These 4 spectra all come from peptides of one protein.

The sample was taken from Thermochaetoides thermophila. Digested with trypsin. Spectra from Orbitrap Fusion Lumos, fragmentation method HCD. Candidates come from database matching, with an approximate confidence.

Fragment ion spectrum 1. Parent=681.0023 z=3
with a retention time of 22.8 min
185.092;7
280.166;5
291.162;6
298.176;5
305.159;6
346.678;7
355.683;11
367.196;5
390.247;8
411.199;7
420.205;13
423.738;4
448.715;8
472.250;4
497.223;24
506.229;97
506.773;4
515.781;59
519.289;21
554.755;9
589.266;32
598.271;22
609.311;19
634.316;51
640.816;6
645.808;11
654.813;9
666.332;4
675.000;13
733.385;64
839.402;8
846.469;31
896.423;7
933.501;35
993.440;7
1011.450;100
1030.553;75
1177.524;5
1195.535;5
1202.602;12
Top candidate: SVREHTEGDPSLVDESKR (almost certain, 99%)
Marked peaks:
internal-PS: 185.092
internal-PSL-H2O: 280.166
internal-PSL: 298.176
b5²⁺: 305.159
b6-H2O²⁺: 346.678
b6²⁺: 355.683
y6²⁺: 367.196
y3: 390.247
b7-H2O²⁺: 411.199
b7²⁺: 420.205
y7²⁺: 423.738
b8²⁺: 448.715
b4: 472.250
b9-H2O²⁺: 497.223
b9²⁺: 506.229
y9-H2O²⁺: 506.773
y9²⁺: 515.781
y4: 519.289
b10²⁺: 554.755
b11-H2O²⁺: 589.266
b11²⁺: 598.271
b5: 609.311
y5: 634.316
b12-H2O²⁺: 645.808
b12²⁺: 654.813
y12²⁺: 666.332
precursor-H2O³⁺: 675.000
y6: 733.385
b7: 839.402
y7: 846.469
b8: 896.423
y8: 933.501
b9-H2O: 993.440
b9: 1011.450
y9: 1030.553
b11-H2O: 1177.524
b11: 1195.535
y11: 1202.602

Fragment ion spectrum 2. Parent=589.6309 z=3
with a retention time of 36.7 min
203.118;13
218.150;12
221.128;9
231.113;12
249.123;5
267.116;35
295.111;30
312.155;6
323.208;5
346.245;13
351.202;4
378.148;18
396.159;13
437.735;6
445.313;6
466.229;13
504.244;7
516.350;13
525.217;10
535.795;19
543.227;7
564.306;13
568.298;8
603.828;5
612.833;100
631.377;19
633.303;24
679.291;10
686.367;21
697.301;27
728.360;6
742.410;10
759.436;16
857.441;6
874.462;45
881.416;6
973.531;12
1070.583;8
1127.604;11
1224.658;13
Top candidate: M[Oxidation]FTFPGPVDQDAVKAK (almost certain, 99%)
Marked peaks:
y2: 218.150
internal-FT-CO: 221.128
b2-CH4SO: 231.113
internal-FT: 249.123
a2: 267.116
b2: 295.111
internal-PVD: 312.155
y3: 346.245
internal-PGPV: 351.202
b3-H2O: 378.148
b3: 396.159
y8²⁺: 437.735
y4: 445.313
internal-PGPVD: 466.229
y5: 516.350
b4-H2O: 525.217
y10²⁺: 535.795
b4: 543.227
y11²⁺: 564.306
precursor-CH4SO³⁺: 568.298
y12-H2O²⁺: 603.828
y12²⁺: 612.833
y6: 631.377
b6-CH4SO: 633.303
b6-H2O: 679.291
y13²⁺: 686.367
b6: 697.301
y7-NH3: 742.410
y7: 759.436
y8-NH3: 857.441
y8: 874.462
y9: 973.531
y10: 1070.583
y11: 1127.604
y12: 1224.658

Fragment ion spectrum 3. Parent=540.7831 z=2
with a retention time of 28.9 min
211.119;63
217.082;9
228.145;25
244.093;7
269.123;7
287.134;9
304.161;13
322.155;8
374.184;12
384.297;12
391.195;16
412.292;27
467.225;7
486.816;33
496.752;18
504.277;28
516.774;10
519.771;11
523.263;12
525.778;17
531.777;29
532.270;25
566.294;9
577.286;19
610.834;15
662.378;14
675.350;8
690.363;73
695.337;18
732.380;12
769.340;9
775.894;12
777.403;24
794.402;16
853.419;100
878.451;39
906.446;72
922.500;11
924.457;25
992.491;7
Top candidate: ARYWLSER (almost certain, 99%)
Marked peaks:
b2-NH3: 211.119
internal-SE: 217.082
b2: 228.145
y2-NH3: 287.134
y2: 304.161
b3-NH3: 374.184
y3: 391.195
y7-NH3²⁺: 496.752
y4: 504.277
precursor-H2O²⁺: 531.777
precursor-NH3²⁺: 532.270
b4: 577.286
b6: 777.403
y6: 853.419
a7: 878.451
b7: 906.446
y7-NH3: 992.491

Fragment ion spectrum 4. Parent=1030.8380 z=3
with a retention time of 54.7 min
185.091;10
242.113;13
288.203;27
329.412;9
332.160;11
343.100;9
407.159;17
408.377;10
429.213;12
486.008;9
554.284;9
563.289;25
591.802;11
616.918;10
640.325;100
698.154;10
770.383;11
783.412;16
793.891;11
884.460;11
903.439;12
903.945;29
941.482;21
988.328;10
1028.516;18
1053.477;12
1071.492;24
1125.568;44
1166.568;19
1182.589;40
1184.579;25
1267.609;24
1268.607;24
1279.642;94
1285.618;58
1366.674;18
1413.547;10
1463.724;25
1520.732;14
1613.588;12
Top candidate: [Acetyl]-SLWSPFSHSITPSTGPSPGPSGTFNSLFR (almost certain, 99%)
Marked peaks:
internal-SP: 185.091
internal-GPS: 242.113
internal-SPF: 332.160
b3: 429.213
y10-H2O²⁺: 554.284
y10²⁺: 563.289
y11²⁺: 591.802
y12²⁺: 640.325
y6: 783.412
y7: 884.460
y18²⁺: 903.439
y8: 941.482
y9: 1028.516
b9-H2O: 1053.477
b9: 1071.492
y10: 1125.568
b10-H2O: 1166.568
y11: 1182.589
b10: 1184.579
b11-H2O: 1267.609
b11-H2O iso1: 1268.607
y12: 1279.642
b11: 1285.618
y13: 1366.674
y14: 1463.724

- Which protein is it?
  Putative heat shock protein (CTHT_0042100, G0SAF6, Chaetomium thermophilum).

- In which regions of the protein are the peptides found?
  SLWSPFSHSITPSTGPSPGPSGTFNSLFR (2-30), SVREHTEGDPSLVDESKR (102-119), ARYWLSER (140-147), MFTFPGPVDQDAVKAK (155-170).

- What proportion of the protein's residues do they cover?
  Of 196 residues, they cover 71 (36%).